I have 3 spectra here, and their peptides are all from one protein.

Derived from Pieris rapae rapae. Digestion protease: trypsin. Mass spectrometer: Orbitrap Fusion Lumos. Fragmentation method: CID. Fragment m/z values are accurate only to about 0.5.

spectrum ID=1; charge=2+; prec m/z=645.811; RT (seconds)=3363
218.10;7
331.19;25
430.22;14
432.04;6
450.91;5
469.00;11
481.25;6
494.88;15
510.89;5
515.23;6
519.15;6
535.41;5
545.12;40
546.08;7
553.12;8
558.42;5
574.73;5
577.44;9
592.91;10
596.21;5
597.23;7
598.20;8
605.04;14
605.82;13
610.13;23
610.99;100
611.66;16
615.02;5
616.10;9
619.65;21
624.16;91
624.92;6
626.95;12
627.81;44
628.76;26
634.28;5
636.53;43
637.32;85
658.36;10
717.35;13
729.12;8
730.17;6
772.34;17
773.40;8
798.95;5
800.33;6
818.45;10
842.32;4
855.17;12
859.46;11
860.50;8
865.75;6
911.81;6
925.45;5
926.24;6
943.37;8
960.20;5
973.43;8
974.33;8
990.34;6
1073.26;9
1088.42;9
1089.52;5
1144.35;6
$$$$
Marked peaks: y2 218.10 | y3 331.19 | y4 430.22 | y6 658.36 | y7 772.34 | y8 859.46 | y9 973.43 | y10 1088.42 | b4 432.04 | b5 519.15 | b9 960.20 | b11 1144.35 | y8-NH3 842.32 | b6-NH3 616.10 | b7-NH3 729.12 | b9-NH3 943.37 | y5 or y10^2 545.12 | precursor-H2O^2 636.53 | y7 13C 773.40 | y10 13C 1089.52
Sequence: SDDNSNLDVLAK (prob. 0.99)

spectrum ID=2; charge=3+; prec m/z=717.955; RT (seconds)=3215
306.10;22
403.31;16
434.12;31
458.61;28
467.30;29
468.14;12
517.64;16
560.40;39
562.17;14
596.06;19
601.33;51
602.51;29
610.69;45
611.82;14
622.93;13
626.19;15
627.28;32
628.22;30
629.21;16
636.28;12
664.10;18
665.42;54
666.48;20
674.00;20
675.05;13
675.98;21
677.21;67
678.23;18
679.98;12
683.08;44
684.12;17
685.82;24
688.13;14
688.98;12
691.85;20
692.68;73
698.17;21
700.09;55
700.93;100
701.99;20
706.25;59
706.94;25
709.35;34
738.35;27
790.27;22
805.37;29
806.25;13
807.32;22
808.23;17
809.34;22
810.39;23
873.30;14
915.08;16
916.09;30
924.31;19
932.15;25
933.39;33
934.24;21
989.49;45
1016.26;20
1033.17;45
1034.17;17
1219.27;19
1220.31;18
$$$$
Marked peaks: y2 306.10 | y3 434.12 | y4 562.17 | y5 677.21 | y6 805.37 | y6^2 403.31 | y7 933.39 | y8^2 560.40 | y12^2 790.27 | b6 688.13 | b8 932.15 | b9 1033.17 | b10 1219.27 | b12^2 738.35 | b16^2 989.49 | b10-H2O^2 601.33 | b11-H2O^2 665.42 | y9^2 or b10^2 610.69 | y5 13C 678.23 | y6 13C 806.25 | y7 13C 934.24 | b9 13C 1034.17 | b10 13C 1220.31
Sequence: IDNDDDDETWQQDQQMR (prob. 0.99)

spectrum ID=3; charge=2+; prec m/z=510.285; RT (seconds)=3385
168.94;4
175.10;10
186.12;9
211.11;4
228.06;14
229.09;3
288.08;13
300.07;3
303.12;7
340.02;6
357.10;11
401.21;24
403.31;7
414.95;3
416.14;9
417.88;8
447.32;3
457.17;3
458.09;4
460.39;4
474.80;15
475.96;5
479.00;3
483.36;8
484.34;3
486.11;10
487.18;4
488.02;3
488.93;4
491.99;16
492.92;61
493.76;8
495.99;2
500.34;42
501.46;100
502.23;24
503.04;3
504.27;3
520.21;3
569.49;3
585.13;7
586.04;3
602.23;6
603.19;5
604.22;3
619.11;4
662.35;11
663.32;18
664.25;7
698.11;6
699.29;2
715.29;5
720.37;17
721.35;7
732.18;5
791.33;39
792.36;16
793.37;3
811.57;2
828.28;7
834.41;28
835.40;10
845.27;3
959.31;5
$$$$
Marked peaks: y1 175.10 | y2 288.08 | y3 401.21 | y4 500.34 | y5 663.32 | y6 720.37 | y7 834.41 | y8^2 474.80 | b2 186.12 | b3 300.07 | b4 357.10 | b5 520.21 | b2-NH3 168.94 | b4-NH3 340.02 | b6-NH3 602.23 | b7-NH3 715.29 | b8-NH3 828.28 | precursor-H2O^2 501.46 | y5 13C 664.25 | y6 13C 721.35 | y7 13C 835.40
Sequence: ANNGYVLLR (prob. 0.99)

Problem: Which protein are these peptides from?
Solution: Uncharacterized protein (A0A220K8L1).

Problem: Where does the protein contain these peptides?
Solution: IDNDDDDETWQQDQQMR (93-109), SDDNSNLDVLAK (152-163), ANNGYVLLR (229-237).

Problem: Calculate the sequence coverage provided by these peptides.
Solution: Of the 256 residues in the protein, the peptides cover 38, or 15%.